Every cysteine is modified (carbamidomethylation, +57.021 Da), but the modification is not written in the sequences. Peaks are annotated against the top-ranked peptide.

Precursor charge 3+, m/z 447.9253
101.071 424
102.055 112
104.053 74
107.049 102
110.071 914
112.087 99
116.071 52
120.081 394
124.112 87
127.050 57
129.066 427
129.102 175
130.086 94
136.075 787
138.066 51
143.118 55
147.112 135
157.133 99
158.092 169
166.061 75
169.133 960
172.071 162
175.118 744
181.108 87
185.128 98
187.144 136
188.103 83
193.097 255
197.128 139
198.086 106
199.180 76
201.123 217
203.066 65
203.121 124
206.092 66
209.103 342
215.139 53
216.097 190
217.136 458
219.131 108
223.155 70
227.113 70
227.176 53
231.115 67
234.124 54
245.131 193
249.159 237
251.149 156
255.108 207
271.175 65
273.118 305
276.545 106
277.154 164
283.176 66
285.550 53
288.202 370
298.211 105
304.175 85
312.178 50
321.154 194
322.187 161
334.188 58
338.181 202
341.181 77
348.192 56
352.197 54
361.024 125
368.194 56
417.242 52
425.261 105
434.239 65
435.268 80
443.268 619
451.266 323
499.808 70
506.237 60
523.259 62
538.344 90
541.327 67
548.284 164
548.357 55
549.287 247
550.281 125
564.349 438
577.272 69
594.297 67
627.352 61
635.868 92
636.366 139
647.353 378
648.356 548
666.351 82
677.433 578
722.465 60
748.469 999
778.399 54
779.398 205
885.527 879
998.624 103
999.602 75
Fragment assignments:
m/z 101.071: a2
m/z 110.071: imm. H
m/z 112.087: imm. R-NH3
m/z 129.066: b2
m/z 136.075: imm. Y
m/z 157.133: int(AI-CO)
m/z 158.092: y1-NH3
m/z 172.071: int(GN)
m/z 175.118: y1
m/z 181.108: int(HA-CO)
m/z 185.128: int(AI)
m/z 187.144: int(TI-CO)
m/z 188.103: int(NT-CO)
m/z 197.128: int(TI-H2O)
m/z 198.086: int(NT-H2O)
m/z 199.180: int(IL-CO)
m/z 209.103: int(HA)
m/z 215.139: int(TI)
m/z 216.097: int(NT)
m/z 223.155: int(IH-CO)
m/z 227.176: int(IL)
m/z 249.159: int(LY-CO)
m/z 251.149: int(IH)
m/z 255.108: int(GNT-H2O)
m/z 273.118: int(GNT)
m/z 277.154: int(LY)
m/z 298.211: int(AIL)
m/z 321.154: y2-NH3
m/z 322.187: int(IHA)
m/z 334.188: int(TIH-H2O)
m/z 338.181: y2
m/z 352.197: int(TIH)
m/z 434.239: y3-NH3
m/z 435.268: int(IHAI)
m/z 443.268: y7++
m/z 451.266: y3
m/z 499.808: y8++
m/z 541.327: y9-H2O++
m/z 564.349: y4
m/z 577.272: b6-NH3
m/z 594.297: b6
m/z 627.352: y11-NH3++
m/z 635.868: y11++
m/z 636.366: y11++ isotope
m/z 677.433: y5
m/z 748.469: y6
m/z 885.527: y7
Best match: AGNTIHAILLYR (very strong, 99%)
Calculated monoisotopic mass: 1340.7565 Da
Mass error: -1.8 ppm
Share of listed intensity explained: 60%
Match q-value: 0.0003
Organism: Mus musculus
Neutral mass: 1340.754 Da
Order not fixed by the main ion series: N3-T4

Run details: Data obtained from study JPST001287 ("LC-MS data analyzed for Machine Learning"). The sample analysed here came from Mus musculus. Experimental condition: strain: C57BL/6; material: liver; health: healthy adult male; extract: tryptic and Lys-C peptides. Proteins were digested with trypsin. Instrument: Q Exactive.